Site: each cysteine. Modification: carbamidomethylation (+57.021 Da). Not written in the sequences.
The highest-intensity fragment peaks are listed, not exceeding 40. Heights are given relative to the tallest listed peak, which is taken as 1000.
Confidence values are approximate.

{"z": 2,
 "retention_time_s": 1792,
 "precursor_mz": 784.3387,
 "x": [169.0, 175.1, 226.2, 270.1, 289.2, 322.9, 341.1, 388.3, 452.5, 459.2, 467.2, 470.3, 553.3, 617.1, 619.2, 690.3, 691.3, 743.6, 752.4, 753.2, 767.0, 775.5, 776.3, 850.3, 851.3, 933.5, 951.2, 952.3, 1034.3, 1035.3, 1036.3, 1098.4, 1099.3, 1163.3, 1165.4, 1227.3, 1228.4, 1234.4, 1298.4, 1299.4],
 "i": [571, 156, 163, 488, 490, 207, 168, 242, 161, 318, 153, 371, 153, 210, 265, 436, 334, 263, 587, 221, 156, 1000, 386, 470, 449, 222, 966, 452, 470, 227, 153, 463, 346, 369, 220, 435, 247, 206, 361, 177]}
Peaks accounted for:
175.1: y1 +R
289.2: y2 +N
388.3: y3 +V
459.2: y4 +A
619.2: y5 +C
690.3: y6 +A
850.3: y7 +C
951.2: y8 +T
1098.4: y9 +M(ox)
1227.3: y10 +E
1298.4: y11 +A
169.0: b2 +PA
270.1: b3 +T
341.1: b4 +A
470.3: b5 +E
617.1: b6 +M(ox)
467.2: y8-H2O^2
775.5: prec-H2O^2
952.3: y8 M+1
1099.3: y9 M+1
1228.4: y10 M+1
1299.4: y11 M+1
Peptide: PATAEM(ox)TCACAVNR
Reliability: almost certain
PTMs: oxidation on M6
Formula: C60H102N20O23S3
Calculated mass: 1566.6589 Da
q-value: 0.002
From protein: 2,4-diaminopentanoate dehydrogenase C-terminal domain-containing protein (HMPREF0389_01077, D6GQV1)
Order not fixed by the main ion series: P1-A2

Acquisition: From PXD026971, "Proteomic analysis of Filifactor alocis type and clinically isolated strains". Sample origin: Filifactor alocis. Recorded for this sample: material: cells; medium: fastidious anaerobe agar; time: 3 days; extract: tryptic digest (PreOmics iST). Enzyme used for proteolysis: trypsin. Instrument: Orbitrap Fusion; fragmentation: HCD. Low-resolution MS/MS; allow 0.5 m/z on fragment masses.